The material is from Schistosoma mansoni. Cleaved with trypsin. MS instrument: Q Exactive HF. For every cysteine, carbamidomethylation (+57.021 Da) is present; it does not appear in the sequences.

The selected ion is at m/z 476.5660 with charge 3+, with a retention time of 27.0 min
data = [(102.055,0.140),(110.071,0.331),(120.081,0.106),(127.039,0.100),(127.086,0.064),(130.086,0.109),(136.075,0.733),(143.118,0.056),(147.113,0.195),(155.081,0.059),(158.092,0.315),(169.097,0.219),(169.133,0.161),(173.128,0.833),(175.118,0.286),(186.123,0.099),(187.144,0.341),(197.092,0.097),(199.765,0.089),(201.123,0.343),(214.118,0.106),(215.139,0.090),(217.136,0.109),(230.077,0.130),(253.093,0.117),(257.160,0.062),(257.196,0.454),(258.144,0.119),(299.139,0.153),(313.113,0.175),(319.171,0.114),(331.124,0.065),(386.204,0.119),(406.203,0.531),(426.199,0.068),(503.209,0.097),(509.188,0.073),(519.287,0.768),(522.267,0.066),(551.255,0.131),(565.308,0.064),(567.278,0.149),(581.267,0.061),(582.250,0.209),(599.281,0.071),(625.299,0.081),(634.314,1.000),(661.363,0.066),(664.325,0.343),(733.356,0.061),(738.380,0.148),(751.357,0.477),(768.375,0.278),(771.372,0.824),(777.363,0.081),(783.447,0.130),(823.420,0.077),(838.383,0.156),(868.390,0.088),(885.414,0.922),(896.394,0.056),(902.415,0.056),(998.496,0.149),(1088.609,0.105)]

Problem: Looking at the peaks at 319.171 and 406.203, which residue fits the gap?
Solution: A residue mass of 87.032, that of serine (S), matches the observed gap of 87.032.

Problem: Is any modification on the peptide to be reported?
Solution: Modifications to report: none.

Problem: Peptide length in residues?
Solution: The peptide is 13 residues long.

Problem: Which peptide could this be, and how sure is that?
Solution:
  VNDTLNHDISGSR [0.99]

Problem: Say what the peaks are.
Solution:
y(6): 634.31
y(8): 885.41
internal IS-CO: 173.13
y(7): 771.37
y(5): 519.29
y(4): 406.20
internal IS: 201.12
internal TL-CO: 187.14
H immonium: 110.07
y(1)-NH3: 158.09
y(1): 175.12
internal NDT-H2O: 313.11
y(9): 998.50
internal ND: 230.08
internal ISG: 258.14
internal HD: 253.09
y(3): 319.17
b(2): 214.12
a(2): 186.12
b(2)-NH3: 197.09
internal TL: 215.14
y(8)-NH3: 868.39
y(11)-NH3^2: 599.28
internal NDT: 331.12

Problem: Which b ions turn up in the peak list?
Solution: b2.